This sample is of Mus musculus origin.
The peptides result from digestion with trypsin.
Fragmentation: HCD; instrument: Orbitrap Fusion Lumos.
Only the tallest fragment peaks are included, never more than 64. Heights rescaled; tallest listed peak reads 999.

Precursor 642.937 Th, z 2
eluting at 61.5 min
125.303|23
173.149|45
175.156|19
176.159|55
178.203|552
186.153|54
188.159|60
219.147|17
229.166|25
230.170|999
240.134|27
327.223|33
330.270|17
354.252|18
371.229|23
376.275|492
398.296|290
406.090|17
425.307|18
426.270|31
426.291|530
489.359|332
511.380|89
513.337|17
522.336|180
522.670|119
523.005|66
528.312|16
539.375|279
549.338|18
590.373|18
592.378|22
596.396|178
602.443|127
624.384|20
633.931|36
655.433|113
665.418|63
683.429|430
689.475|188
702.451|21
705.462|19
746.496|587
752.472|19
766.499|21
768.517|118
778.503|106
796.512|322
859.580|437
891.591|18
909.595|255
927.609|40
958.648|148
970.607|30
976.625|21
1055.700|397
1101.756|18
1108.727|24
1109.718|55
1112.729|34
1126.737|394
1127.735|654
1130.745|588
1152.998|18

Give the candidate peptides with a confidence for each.
(+229.16)-PVLGSIIK(+229.16) (99%)

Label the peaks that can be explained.
tag ion (230.170), y5 (746.496), b2 (426.291), y1 (376.275), y6 (859.580), b5 (683.429), y2 (489.359), b6 (796.512), a2 (398.296), b3 (539.375), b7 (909.595), y4 (689.475), b4 (596.396), y7 (958.648), y3 (602.443), a6 (768.517), a5 (655.433), b6-18 (778.503), a3 (511.380), b5-18 (665.418), precursor-18^2+ (633.931), b1 (327.223), int LGSI (371.229), b7-18 (891.591)

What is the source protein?
Phenylalanine-4-hydroxylase (Pah, P16331), residues 89 to 96.